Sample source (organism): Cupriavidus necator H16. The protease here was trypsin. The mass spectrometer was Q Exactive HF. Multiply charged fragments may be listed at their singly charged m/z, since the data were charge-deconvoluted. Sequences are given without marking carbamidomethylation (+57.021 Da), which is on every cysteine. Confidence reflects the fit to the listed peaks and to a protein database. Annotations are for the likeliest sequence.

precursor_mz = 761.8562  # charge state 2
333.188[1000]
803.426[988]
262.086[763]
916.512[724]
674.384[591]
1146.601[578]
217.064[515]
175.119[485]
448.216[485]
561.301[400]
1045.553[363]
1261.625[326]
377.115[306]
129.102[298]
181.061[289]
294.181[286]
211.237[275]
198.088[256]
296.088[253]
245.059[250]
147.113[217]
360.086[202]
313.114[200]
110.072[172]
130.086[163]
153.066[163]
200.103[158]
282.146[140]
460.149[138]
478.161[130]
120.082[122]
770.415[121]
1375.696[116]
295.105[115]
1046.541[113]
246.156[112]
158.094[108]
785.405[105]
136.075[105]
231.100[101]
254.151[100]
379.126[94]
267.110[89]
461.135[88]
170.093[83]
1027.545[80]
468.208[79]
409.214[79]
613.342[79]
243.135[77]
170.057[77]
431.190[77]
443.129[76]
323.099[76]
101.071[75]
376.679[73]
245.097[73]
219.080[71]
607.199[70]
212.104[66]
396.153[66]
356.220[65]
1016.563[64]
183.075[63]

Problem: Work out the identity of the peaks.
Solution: y1 at 175.119, y2 at 246.156, y3 at 333.188, y4 at 448.216, y5 at 561.301, y6 at 674.384, y7 at 803.426, y8 at 916.512, y9 at 1045.553, y10 at 1146.601, y11 at 1261.625, b2 at 262.086, b3 at 377.115, b4 at 478.161, b5 at 607.199, y1-NH3 at 158.094, y4-NH3 at 431.190, y9-H2O at 1027.545, b2-CH4SO at 198.088, b2-NH3 at 245.059, b3-CH4SO at 313.114, b3-NH3 at 360.086, b4-H2O at 460.149, b4-NH3 at 461.135, int. EI at 243.135, int. IEL at 356.220

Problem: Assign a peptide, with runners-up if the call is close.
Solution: M(ox)NDTEIELIDSAR [0.99]

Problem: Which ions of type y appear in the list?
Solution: y1, y2, y3, y4, y5, y6, y7, y8, y9, y10 and y11.

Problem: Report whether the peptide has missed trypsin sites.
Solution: Missed cleavages: none.

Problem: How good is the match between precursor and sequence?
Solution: Theoretical m/z = 761.8563, thus error = -0.2 ppm.